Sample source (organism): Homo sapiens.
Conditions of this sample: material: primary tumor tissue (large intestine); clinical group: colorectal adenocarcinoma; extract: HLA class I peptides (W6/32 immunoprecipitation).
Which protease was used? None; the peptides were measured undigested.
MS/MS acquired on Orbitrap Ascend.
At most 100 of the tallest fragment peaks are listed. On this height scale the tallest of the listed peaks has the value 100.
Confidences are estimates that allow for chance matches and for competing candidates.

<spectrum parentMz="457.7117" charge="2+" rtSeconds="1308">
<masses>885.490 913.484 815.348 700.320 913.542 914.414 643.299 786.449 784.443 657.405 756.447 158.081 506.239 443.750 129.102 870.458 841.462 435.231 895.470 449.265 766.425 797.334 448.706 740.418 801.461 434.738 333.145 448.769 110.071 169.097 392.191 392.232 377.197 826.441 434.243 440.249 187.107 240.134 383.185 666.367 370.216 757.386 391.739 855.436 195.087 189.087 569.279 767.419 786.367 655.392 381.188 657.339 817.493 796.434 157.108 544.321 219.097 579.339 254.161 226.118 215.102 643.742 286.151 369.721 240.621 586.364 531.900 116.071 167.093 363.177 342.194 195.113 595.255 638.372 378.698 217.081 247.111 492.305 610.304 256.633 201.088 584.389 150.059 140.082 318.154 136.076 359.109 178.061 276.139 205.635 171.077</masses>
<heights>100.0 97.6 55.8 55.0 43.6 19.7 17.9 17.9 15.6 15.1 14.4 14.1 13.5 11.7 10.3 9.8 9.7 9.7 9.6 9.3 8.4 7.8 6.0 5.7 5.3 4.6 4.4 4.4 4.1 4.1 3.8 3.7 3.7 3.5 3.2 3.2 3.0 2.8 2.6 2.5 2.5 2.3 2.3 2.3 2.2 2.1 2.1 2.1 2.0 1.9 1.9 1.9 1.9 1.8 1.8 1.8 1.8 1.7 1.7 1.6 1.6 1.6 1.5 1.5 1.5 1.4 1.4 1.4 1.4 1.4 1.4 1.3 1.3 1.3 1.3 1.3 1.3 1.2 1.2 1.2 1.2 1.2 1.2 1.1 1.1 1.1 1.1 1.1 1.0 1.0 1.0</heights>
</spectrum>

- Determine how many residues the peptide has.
  8 residues.

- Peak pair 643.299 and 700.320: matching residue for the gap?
  That is a gap of 57.021, so it matches glycine (G) (residue mass 57.021).

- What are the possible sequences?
  VDGHERAM (0.99)

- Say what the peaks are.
  - immonium H, 110.071
- y1, 150.059
- a2, 187.107
- b2, 215.102
- y3, 377.197
- b7++, 383.185
- precursor-H2O++, 448.706
- y4, 506.239
- y5, 643.299
- y6, 700.320
- y7-H2O, 797.334
- y7, 815.348
- precursor, 914.414

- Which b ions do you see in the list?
  b2 and b7.

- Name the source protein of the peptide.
  Histone acetyltransferase KAT5 (KAT5, Q92993), residues 481 to 488.

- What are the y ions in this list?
  y1, y3, y4, y5, y6 and y7.

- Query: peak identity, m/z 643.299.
  That peak, m/z 643.299, is y5: the last 5 residues (HERAM), charge 1+.